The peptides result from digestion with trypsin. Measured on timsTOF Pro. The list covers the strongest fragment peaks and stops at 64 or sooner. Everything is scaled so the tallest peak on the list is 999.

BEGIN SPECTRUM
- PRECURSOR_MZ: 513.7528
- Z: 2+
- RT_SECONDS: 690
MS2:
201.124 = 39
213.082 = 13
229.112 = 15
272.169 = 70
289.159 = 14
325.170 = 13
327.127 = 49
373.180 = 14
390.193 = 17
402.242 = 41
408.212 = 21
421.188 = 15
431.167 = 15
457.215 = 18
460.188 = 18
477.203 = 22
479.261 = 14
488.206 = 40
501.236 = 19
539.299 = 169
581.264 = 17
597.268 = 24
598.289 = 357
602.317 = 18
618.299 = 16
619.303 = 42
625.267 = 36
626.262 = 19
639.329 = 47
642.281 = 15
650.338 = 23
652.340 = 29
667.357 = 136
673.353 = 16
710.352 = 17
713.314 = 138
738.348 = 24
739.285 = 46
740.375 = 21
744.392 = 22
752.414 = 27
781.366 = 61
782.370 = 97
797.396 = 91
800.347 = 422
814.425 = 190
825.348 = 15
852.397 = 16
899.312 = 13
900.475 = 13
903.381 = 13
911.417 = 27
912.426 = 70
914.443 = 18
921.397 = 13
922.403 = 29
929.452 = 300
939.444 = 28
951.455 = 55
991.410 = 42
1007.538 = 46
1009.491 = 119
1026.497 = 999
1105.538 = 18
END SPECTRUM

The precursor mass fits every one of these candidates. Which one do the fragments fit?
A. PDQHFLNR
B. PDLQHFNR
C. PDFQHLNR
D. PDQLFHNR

C, namely PDFQHLNR. The b and y ion matches total 7 for A, 5 for B, 10 for C and 5 for D.

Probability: 99%
What each peak is: b2 213.082, y2 289.159, y3 402.242, b4 488.206, y4 539.299, a5 597.268, b5 625.267, y5 667.357, a6 710.352, b6 738.348, y6-NH3 797.396, y6 814.425, b7 852.397, y7-NH3 912.426, y7 929.452, precursor 1026.497